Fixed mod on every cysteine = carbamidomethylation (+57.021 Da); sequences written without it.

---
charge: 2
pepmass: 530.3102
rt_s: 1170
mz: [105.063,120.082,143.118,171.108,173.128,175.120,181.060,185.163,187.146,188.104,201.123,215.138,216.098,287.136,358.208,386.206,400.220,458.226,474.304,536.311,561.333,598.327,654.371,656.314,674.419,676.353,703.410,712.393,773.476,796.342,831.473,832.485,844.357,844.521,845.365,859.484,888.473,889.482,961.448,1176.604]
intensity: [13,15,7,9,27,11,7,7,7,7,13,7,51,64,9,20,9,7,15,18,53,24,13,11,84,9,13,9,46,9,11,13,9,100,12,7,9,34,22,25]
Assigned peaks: [(175.120, "y1 +R"), (474.304, "y4 +SVL"), (561.333, "y5 +S"), (674.419, "y6 +L"), (844.521, "y8 +AV"), (216.098, "b2 +SQ"), (287.136, "b3 +A"), (386.206, "b4 +V"), (188.104, "a2"), (358.208, "a4"), (173.128, "int. LS-CO"), (201.123, "int. LS")]
Ranking:
1) SQAVLSSVLR 99%
Molecular formula: C45H82N14O15; Theoretical neutral mass: 1058.6084 Da; Error: -2.4 ppm; Matched intensity: 54%; Backbone bonds with an ion: 6 of 9; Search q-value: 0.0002; Measured neutral mass: 1058.606 Da; Residues whose order the peaks leave open: S1-Q2, S7-L9

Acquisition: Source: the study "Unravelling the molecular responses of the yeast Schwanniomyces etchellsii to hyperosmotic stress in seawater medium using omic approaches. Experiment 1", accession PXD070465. The sample: organism: Schwanniomyces etchellsii; strain: CECT 11406; material: yeast cells. The proteins had been digested by trypsin. Instrument for these spectra: TripleTOF 6600+.